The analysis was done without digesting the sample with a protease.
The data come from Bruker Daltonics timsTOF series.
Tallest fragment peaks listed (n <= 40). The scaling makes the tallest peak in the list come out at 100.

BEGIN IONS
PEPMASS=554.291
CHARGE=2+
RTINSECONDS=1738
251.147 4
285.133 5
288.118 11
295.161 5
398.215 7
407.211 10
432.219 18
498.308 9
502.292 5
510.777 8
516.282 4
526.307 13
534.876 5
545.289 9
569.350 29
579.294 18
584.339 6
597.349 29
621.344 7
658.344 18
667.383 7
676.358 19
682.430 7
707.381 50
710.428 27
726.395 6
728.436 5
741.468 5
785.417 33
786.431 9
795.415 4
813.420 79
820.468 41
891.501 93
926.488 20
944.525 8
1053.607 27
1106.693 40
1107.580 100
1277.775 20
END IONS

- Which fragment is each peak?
  y2 +LY at 295.161 | y3 +H at 432.219 | y4 +F at 579.294 | y5 +K at 707.381 | y6 +L at 820.468 | y7 +A at 891.501 | y8^2+ +E at 510.777 | b3 +SEA at 288.118 | b6 +LKF at 676.358 | b7 +H at 813.420 | b7^2+ at 407.211 | b8 +L at 926.488 | b6-18 at 658.344 | b7-18 at 795.415 | b7-18^2+ at 398.215 | a7 at 785.417 | precursor-18^2+ at 545.289 | precursor at 1107.580 | HL internal at 251.147 | FH internal at 285.133 | LKFH internal at 526.307 | a7 13C at 786.431

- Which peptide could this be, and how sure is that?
  SEALKFHLY
Certainty: 99%
Also possible: none in contention

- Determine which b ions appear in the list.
  b3, b6, b7 and b8.

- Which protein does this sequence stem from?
  ELMO domain-containing protein 2 (ELMOD2, Q8IZ81), residues 221 to 229.